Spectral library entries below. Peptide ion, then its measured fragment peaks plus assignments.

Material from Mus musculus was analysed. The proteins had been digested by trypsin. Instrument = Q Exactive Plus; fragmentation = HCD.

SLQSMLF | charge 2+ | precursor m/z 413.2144
    60.046 <1> a1
    61.012 <1>
    68.785 <1>
    70.066 <2>
    84.045 <3> imm(Q-NH3)
    86.093 <1>
    86.097 <68> imm(L/I)
    97.434 <6>
    101.071 <12> imm(Q)
    104.053 <12> imm(M)
    104.071 <1>
    120.081 <100> imm(F)
    129.103 <1>
    131.050 <2>
    149.060 <3>
    166.087 <99> y1
    173.129 <22> a2
    183.113 <1> b2-H2O
    191.087 <2> SM-CO internal
    198.088 <9> QS-H2O internal
    199.607 <2>
    201.124 <10> b2
    208.119 <6>
    216.099 <6> QS internal
    219.080 <6> SM internal
    233.125 <3>
    236.132 <1>
    239.141 <1>
    242.150 <3> LQ internal
    253.141 <1>
    260.134 <1>
    279.170 <7> y2
    288.101 <3>
    306.112 <1>
    311.171 <3> b3-H2O
    312.101 <1>
    314.154 <3> SML-H2O internal
    329.127 <4> QSM-H2O internal
    329.183 <6> b3
    330.110 <1>
    332.164 <3> SML internal
    347.139 <4> QSM internal
    356.162 <2>
    367.199 <7>
    373.191 <1>
    380.194 <4>
    383.176 <3>
    398.204 <16> b4-H2O
    401.188 <5>
    415.200 <2>
    416.214 <12> b4
    419.197 <1>
    436.219 <3>
    442.215 <2>
    453.246 <5>
    454.232 <3>
    471.257 <6>
    511.236 <2>
    512.224 <3>
    514.271 <1>
    529.246 <6> b5-H2O
    530.241 <1>
    547.254 <2> b5
    607.293 <1> y5-H2O
P(correct): 0.99